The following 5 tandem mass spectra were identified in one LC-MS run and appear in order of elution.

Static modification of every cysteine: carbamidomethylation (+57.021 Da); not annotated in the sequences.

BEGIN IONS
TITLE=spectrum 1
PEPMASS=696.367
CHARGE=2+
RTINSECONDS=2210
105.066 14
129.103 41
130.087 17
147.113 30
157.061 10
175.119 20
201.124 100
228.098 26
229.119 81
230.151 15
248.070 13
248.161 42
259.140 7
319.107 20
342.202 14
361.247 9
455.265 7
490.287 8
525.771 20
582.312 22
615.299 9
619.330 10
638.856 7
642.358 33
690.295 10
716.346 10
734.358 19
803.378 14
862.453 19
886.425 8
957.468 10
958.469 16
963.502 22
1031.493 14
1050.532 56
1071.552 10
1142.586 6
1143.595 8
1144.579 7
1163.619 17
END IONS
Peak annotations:
m/z 147.113: y1 +K
m/z 248.161: y2 +T
m/z 361.247: y3 +I
m/z 490.287: y4 +E
m/z 619.330: y5 +E
m/z 734.358: y6 +D
m/z 862.453: y7 +K
m/z 963.502: y8 +T
m/z 1050.532: y9 +S
m/z 525.771: y9^2
m/z 1163.619: y10 +L
m/z 582.312: y10^2
m/z 638.856: y11^2 +L
m/z 229.119: b2 +DL
m/z 342.202: b3 +L
m/z 1031.493: b9
m/z 1144.579: b10 +I
m/z 129.103: y1-18
m/z 130.087: y1-17
m/z 230.151: y2-18
m/z 716.346: y6-18
m/z 201.124: a2
Proposed peptides:
  DLLSTKDEEITK (99%)
PTMs: none
Formula: C59H102N14O24
Share of listed intensity explained: 71%
Bond coverage: 11 of 11

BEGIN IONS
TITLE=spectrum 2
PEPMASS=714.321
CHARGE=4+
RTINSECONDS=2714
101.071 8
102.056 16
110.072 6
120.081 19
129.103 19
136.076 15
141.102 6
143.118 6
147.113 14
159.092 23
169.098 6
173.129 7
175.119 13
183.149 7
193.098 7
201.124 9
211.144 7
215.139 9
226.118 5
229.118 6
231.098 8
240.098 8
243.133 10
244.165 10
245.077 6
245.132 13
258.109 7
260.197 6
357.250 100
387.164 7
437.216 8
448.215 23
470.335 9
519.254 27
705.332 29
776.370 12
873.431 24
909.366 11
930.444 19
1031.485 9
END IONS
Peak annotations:
m/z 175.119: y1 +R
m/z 448.215: y4 +GSE
m/z 519.254: y5 +A
m/z 705.332: y6 +W
m/z 776.370: y7 +A
m/z 437.216: y8^2 +P
m/z 930.444: y9 +G
m/z 1031.485: y10 +T
m/z 245.077: b2 +ED
m/z 102.056: a1
m/z 141.102: PA-28 internal
m/z 169.098: PA internal
m/z 173.129: IS-28 internal
m/z 201.124: IS internal
m/z 226.118: GPA internal
m/z 101.071: imm. Q
m/z 120.081: imm. F
m/z 159.092: imm. W
Proposed peptides:
  EDEDNKKDDGISFSNQTGPAWAGSER at M+1 (90%)
PTMs: none
Formula: C118H177N35O48
Share of listed intensity explained: 44%
Bond coverage: 9 of 25

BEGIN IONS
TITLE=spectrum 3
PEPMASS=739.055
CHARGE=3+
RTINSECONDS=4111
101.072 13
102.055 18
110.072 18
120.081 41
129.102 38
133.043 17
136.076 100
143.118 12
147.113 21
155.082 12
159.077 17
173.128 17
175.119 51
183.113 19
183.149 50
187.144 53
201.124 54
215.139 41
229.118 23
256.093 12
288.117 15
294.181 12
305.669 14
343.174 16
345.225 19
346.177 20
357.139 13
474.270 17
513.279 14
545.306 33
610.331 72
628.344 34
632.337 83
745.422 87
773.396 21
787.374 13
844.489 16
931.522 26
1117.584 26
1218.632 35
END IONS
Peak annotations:
m/z 175.119: y1 +R
m/z 345.225: y3 +AV
m/z 474.270: y4 +E
m/z 545.306: y5 +A
m/z 632.337: y6 +S
m/z 745.422: y7 +L
m/z 844.489: y8 +V
m/z 931.522: y9 +S
m/z 1117.584: y11 +GE
m/z 1218.632: y12 +T
m/z 215.139: b2 +TL
m/z 787.374: b8
m/z 187.144: a2
m/z 159.077: TG internal
m/z 173.128: LS-28 internal
m/z 183.113: LS-18 internal
m/z 201.124: LS internal
m/z 288.117: TGE internal
m/z 102.055: imm. E
m/z 133.043: imm. C(cam)
Proposed peptides:
  TLANGGICPITGESVLSAEAVR (99%)
PTMs: only the fixed ones
Formula: C93H159N27O33S
Share of listed intensity explained: 54%
Bond coverage: 12 of 21

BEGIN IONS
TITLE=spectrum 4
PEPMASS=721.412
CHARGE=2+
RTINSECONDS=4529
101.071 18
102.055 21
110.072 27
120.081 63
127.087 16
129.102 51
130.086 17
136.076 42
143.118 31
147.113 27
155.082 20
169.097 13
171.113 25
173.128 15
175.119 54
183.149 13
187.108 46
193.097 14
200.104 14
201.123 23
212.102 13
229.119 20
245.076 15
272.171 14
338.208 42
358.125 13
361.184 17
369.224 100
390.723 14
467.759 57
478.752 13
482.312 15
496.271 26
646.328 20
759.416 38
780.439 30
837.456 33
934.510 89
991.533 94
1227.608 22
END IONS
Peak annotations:
m/z 175.119: y1 +R
m/z 272.171: y2 +P
m/z 369.224: y3 +P
m/z 482.312: y4 +L
m/z 780.439: y7 +PSN
m/z 390.723: y7^2
m/z 837.456: y8 +G
m/z 934.510: y9 +P
m/z 467.759: y9^2
m/z 991.533: y10 +G
m/z 496.271: y10^2
m/z 338.208: b3 +(-17.03)-QLL
m/z 127.087: GP-28 internal
m/z 143.118: LG-28 internal
m/z 155.082: GP internal
m/z 171.113: LG internal
m/z 212.102: GPG internal
m/z 101.071: imm. Q
Proposed peptides:
  (-17.03)-QLLLGPGPSNLPPR (99%)
PTMs: cyclisation to pyroglutamate on the N-terminus
Formula: C66H108N18O18
Share of listed intensity explained: 56%
Bond coverage: 9 of 13

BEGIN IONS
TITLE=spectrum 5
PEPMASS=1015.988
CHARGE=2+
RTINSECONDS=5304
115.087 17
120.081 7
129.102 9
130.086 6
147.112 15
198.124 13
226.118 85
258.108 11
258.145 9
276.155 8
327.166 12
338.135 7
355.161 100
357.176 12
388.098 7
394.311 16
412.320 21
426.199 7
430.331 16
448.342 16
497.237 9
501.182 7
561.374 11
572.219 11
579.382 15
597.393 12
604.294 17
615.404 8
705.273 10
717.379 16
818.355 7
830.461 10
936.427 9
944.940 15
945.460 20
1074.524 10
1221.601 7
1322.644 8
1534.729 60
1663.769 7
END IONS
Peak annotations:
m/z 147.112: y1 +K
m/z 276.155: y2 +E
m/z 604.294: y5 +NDV
m/z 717.379: y6 +I
m/z 830.461: y7 +I
m/z 1074.524: y9 +ED
m/z 1221.601: y10 +F
m/z 1322.644: y11 +T
m/z 1534.729: y13 +PD
m/z 1663.769: y14 +E
m/z 944.940: y16^2 +PQ
m/z 497.237: b5
m/z 129.102: y1-18
m/z 130.086: y1-17
m/z 258.145: y2-18
m/z 936.427: y16-17^2
m/z 115.087: a2
m/z 355.161: PQE internal
m/z 426.199: APQE internal
m/z 705.273: PDTFED internal
m/z 120.081: imm. F
Proposed peptides:
  AAPQEPDTFEDIINDVEK (90%)
PTMs: none
Formula: C88H135N21O34
Share of listed intensity explained: 54%
Bond coverage: 11 of 17

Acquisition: The sample was prepared from Homo sapiens. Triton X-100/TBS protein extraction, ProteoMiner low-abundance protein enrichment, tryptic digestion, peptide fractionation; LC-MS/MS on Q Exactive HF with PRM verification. Note that fragmentation was by HCD.